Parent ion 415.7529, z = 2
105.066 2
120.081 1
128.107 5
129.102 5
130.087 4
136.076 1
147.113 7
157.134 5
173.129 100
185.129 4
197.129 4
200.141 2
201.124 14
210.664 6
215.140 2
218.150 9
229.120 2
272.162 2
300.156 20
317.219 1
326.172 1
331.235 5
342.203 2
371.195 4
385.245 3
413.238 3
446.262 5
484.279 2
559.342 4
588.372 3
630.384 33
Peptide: SIALDLAK
Probability correct: 99%
Modifications: none
Elemental formula: C37H67N9O12
Theoretical neutral mass: 829.4909 Da
Precursor mass error: +0.4 ppm
Share of listed intensity explained: 87%
Bonds covered: 6 of 7
Organism: Bacillus subtilis
Residues whose order the peaks leave open: S1-I2
Peak annotations: 129.102 is y1-H2O | 130.087 is y1-NH3 | 147.113 is y1 | 157.134 is int(IA-CO) | 173.129 is a2 | 185.129 is int(IA) | 200.141 is y2-H2O | 201.124 is b2 | 218.150 is y2 | 229.120 is int(LD) | 272.162 is b3 | 300.156 is int(ALD) | 331.235 is y3 | 342.203 is int(LDL) | 385.245 is b4 | 413.238 is int(IALD) | 446.262 is y4 | 559.342 is y5 | 630.384 is y6

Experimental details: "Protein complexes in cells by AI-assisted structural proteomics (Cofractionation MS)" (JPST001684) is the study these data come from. The sample material stems from Bacillus subtilis subsp. subtilis str. 168. Experimental condition: strain: 168. For digestion, trypsin was used. Spectra from Q Exactive.